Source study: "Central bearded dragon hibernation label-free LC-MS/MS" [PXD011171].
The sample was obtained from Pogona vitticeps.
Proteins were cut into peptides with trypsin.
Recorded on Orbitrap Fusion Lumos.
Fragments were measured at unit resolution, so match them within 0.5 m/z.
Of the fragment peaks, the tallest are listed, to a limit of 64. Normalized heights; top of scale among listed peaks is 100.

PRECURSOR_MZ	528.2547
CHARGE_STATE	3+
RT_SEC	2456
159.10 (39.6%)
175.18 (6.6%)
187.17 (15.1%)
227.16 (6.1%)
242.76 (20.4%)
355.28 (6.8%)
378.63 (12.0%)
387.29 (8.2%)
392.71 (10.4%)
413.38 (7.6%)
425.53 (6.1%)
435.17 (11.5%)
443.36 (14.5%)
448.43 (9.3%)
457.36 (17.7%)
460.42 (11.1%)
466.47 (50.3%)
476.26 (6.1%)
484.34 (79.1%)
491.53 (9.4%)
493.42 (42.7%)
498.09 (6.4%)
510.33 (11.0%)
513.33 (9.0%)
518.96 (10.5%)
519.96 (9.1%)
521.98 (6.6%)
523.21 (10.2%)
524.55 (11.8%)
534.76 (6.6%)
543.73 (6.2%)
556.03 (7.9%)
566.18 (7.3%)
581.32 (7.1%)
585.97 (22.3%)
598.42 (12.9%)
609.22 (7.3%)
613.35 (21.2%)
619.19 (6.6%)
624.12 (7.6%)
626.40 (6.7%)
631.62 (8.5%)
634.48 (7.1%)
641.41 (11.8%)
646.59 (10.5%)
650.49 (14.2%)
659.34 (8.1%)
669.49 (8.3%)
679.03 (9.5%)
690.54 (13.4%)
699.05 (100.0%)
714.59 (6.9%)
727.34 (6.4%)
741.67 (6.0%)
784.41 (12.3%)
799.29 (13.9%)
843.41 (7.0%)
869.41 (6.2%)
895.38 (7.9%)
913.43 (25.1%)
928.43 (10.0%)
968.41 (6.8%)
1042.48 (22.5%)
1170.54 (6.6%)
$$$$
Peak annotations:
175.18	y1 +R
387.29	y3 +PD
484.34	y4 +P
242.76	y4++
613.35	y5 +E
799.29	y6 +W
928.43	y7 +E
1042.48	y8 +N
521.98	y8++
1170.54	y9 +K
585.97	y9++
650.49	y10++ +E
699.05	y11++ +P
466.47	y11+++
187.17	b2 +SV
413.38	b4 +PE
784.41	b7 +KNE
392.71	b7++
641.41	y10-H2O++
493.42	y12-H2O+++
159.10	imm W
Match: SVPEKNEWEPPDR
Confidence: 0.99
Molecular formula: C69H103N19O24 | Calculated monoisotopic mass: 1581.7423 Da | Precursor mass error: -0.0 ppm | Share of listed intensity explained: 57% | Bonds covered: 10 of 12 | Taxon: Pogona vitticeps | Observed mass: 1581.742 Da